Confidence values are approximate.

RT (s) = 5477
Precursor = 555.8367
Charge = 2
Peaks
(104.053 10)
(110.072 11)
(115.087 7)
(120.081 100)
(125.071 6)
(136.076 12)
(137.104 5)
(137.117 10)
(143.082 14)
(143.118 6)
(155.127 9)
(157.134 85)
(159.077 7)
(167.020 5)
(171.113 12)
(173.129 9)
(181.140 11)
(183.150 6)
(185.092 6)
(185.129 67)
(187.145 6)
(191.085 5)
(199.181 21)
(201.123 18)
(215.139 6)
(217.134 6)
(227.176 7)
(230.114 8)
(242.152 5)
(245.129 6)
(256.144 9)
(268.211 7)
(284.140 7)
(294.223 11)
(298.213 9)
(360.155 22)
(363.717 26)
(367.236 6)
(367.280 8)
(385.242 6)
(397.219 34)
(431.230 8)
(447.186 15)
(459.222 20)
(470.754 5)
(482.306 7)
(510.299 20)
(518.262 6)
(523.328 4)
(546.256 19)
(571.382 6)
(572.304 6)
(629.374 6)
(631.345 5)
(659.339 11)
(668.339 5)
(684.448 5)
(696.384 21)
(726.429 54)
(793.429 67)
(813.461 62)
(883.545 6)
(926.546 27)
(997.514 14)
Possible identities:
1. ALISPFDVIK(+8) [very strong, 99%]
Calculated monoisotopic mass: 1109.6576 Da
Precursor mass error: +1.1 ppm
Explained intensity: 59%
Taxon: Homo sapiens
Order taken from the database: A1-L2, P5-D7
Fragment assignments:
155.127: y1
268.211: y2
367.280: y3
726.429: y6
363.717: y6²⁺
813.461: y7
926.546: y8
185.129: b2
298.213: b3
385.242: b4
137.117: y1-H2O
367.236: b4-H2O
157.134: a2
173.129: internal IS-CO
185.092: internal SP
199.181: internal LI-CO
201.123: internal IS
217.134: internal PF-CO
227.176: internal LI
245.129: internal PF
360.155: internal PFD
447.186: internal SPFD
459.222: internal PFDV
120.081: imm. F

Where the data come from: In terms of species, the sample is from Homo sapiens. Proteins were cut into peptides with trypsin. MS instrument: Q Exactive | fragmentation: HCD.